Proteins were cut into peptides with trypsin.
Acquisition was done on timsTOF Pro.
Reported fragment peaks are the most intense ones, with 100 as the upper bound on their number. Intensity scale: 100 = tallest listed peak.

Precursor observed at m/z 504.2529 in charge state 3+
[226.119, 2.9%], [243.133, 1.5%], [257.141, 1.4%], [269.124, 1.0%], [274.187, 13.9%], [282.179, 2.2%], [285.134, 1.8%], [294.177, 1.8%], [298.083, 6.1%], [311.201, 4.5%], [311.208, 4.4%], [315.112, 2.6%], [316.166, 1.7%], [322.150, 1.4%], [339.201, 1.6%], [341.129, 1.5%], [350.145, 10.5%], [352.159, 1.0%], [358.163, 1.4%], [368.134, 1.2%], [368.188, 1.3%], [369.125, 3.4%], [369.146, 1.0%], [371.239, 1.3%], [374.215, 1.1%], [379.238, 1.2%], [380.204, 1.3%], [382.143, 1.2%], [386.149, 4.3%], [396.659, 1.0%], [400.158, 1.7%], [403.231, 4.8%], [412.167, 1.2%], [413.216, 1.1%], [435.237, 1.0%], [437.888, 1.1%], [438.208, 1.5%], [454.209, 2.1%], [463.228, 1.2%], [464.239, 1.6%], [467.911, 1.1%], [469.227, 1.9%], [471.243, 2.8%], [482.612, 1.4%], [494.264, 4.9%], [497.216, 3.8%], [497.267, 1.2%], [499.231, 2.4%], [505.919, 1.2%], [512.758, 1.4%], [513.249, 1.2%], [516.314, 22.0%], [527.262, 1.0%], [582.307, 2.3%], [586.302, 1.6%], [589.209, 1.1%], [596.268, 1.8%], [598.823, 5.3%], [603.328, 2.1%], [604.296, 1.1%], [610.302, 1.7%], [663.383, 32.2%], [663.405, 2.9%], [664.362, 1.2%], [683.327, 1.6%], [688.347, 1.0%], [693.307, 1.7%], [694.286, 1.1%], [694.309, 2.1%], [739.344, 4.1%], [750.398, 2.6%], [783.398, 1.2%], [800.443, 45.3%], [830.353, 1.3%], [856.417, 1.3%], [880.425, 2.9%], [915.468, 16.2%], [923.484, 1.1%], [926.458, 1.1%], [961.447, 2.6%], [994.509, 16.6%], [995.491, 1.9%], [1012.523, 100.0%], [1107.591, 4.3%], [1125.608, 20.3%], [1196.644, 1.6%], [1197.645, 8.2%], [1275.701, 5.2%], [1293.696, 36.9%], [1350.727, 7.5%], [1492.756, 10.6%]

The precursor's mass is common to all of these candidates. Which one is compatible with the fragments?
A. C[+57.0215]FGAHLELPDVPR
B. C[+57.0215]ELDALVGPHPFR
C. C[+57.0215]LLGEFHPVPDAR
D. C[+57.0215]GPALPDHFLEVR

D.

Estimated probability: 99%
Peak annotations: 226.119 -> internal GPA, 243.133 -> internal LE, 257.141 -> internal HF-CO, 274.187 -> y2+, 282.179 -> internal PAL, 285.134 -> internal HF, 315.112 -> b3+, 339.201 -> internal GPAL, 350.145 -> internal PDH, 386.149 -> b4+, 403.231 -> y3+, 463.228 -> internal LPDH, 494.264 -> internal PALPD, 497.216 -> internal PDHF, 499.231 -> b5+, 513.249 -> internal DHFL, 516.314 -> y4+, 527.262 -> internal HFLE, 598.823 -> y10++, 610.302 -> internal PDHFL, 663.383 -> y5+, 693.307 -> b7-H2O+, 739.344 -> internal PDHFLE, 800.443 -> y6+, 915.468 -> y7+, 994.509 -> y8-H2O+, 995.491 -> y8-NH3+, 1012.523 -> y8+, 1107.591 -> y9-H2O+, 1125.608 -> y9+, 1196.644 -> y10+, 1293.696 -> y11+, 1350.727 -> y12+